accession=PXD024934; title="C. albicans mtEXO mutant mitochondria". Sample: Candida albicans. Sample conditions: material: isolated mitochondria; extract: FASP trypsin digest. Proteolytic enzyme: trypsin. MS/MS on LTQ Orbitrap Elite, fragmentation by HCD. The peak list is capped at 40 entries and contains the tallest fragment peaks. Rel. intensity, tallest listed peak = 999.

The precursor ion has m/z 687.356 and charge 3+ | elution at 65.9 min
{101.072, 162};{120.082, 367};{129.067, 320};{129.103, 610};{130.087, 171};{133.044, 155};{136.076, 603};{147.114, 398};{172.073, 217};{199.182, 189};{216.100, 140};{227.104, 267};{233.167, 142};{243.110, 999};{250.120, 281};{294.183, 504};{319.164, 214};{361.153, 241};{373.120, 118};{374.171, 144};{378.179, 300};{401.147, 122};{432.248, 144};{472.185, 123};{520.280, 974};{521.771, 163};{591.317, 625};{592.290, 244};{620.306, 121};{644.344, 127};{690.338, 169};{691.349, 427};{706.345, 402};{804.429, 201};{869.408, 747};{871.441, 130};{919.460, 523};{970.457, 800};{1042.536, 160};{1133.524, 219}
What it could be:
1) KRTEELNGNVDIVC[+57.0215]IGDK 0.90
PTMs: carbamidomethylation on C14; Formula: C85H146N26O31S; Share of listed intensity explained: 26%; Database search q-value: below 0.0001; Protein: ATP synthase subunit gamma (ATP3, A0A1D8PRY3); Protein positions: 116-133; Neutral mass: 2059.046 Da
Matched peaks:
ion	m/z
y1-H2O	129.10
y8	919.46
y6	691.35
y1	147.11
y3	319.16
y7	804.43
y1-NH3	130.09
b9^2	521.77
b9	1042.54
Imm-C(cam)	133.04
y4	432.25
b5	644.34
b11-NH3^2	620.31
Probably co-isolated: AGNYTYDAPEFK (2+, m/z 688.31): b2 129.07, b3 243.11, y2 294.18, y4 520.28, y5 591.32, y6 706.35, y7 869.41, y8 970.46, y9 1133.52